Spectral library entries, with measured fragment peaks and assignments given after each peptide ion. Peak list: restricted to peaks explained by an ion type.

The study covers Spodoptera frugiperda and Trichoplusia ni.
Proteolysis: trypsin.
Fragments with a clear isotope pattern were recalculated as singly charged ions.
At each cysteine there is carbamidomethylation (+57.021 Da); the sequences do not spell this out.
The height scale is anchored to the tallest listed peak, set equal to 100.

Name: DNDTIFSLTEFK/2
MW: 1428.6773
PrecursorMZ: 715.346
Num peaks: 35
120.081 3 Imm-F
129.102 2 y1-H2O
130.086 3 y1-NH3
147.113 8 y1
187.143 2 internal-TI-CO
197.129 1 internal-TI-H2O
199.071 1 internal-DT-H2O
201.124 1 internal-SL
202.081 3 a2
212.066 6 b2-H2O
213.051 8 b2-NH3
215.138 2 internal-TI
217.081 6 internal-DT
230.078 20 b2
231.097 2 internal-TE
284.163 2 internal-SLT-H2O
294.182 20 y2
302.171 2 internal-SLT
328.078 8 b3-NH3
345.104 13 b3
405.213 8 y3-H2O
423.225 6 y3
428.143 30 b4-H2O
429.125 12 b4-NH3
446.151 19 b4
449.241 2 internal-TIFS
524.273 18 y4
541.225 7 b5-H2O
637.354 9 y5
724.389 33 y6
853.450 2 y7-H2O
871.458 100 y7
984.539 33 y8
1085.592 16 y9
1200.608 7 y10
Estimated confidence: 0.99

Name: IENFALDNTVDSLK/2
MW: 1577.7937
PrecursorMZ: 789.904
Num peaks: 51
120.081 7 Imm-F
129.102 3 y1-H2O
130.087 2 y1-NH3
147.113 6 y1
191.118 2 internal-FA-CO
215.139 28 a2
216.098 2 internal-NT
219.113 3 internal-FA
226.083 4 internal-EN-H2O
234.124 23 internal-NF-CO
243.134 37 b2
244.093 10 internal-EN
260.197 3 y2
262.119 16 internal-NF
313.115 2 internal-DNT-H2O
331.124 2 internal-DNT
332.198 2 internal-FAL
333.156 17 internal-NFA
347.229 16 y3
357.177 35 b3
373.152 7 internal-ENF-H2O
391.161 8 internal-ENF
430.193 3 internal-DNTV
446.240 3 internal-NFAL
462.196 6 internal-ENFA
462.258 21 y4
476.251 10 a4
504.247 7 b4
547.287 3 a5
558.256 4 b5-NH3
561.329 10 y5
575.283 6 b5
662.374 9 y6
776.417 27 y7
873.435 3 y8-H2O
874.421 6 y8-NH3
891.443 69 y8
986.512 4 y9-H2O
987.511 4 y9-H2O+i
1004.527 87 y9
1057.560 4 y10-H2O
1075.565 100 y10
1204.630 2 y11-H2O
1205.607 1 y11-NH3
1222.633 35 y11
1318.663 1 y12-H2O
1319.652 8 y12-NH3
1336.677 40 y12
1447.707 2 y13-H2O
1448.692 4 y13-NH3
1465.717 9 y13
Estimated confidence: 0.99

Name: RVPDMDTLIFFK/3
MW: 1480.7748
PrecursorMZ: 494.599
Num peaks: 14
120.081 6 Imm-F
129.103 3 y1-H2O
130.085 3 y1-NH3
147.113 15 y1
256.177 13 b2
294.180 27 y2
441.252 31 y3
468.257 100 b4
554.333 39 y4
599.299 23 b5
667.415 15 y5
714.325 43 b6
815.374 8 b7
883.495 6 y7
Estimated confidence: 0.99

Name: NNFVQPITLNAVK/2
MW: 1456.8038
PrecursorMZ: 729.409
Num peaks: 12
120.081 15 Imm-F
129.102 9 y1-H2O
212.068 14 b2-NH3
229.094 92 b2
359.137 14 b3-NH3
376.162 86 b3
431.266 9 y4
645.397 10 y6
855.534 100 y8
966.571 29 y9-NH3
983.579 25 y9
1082.654 27 y10
Estimated confidence: 0.99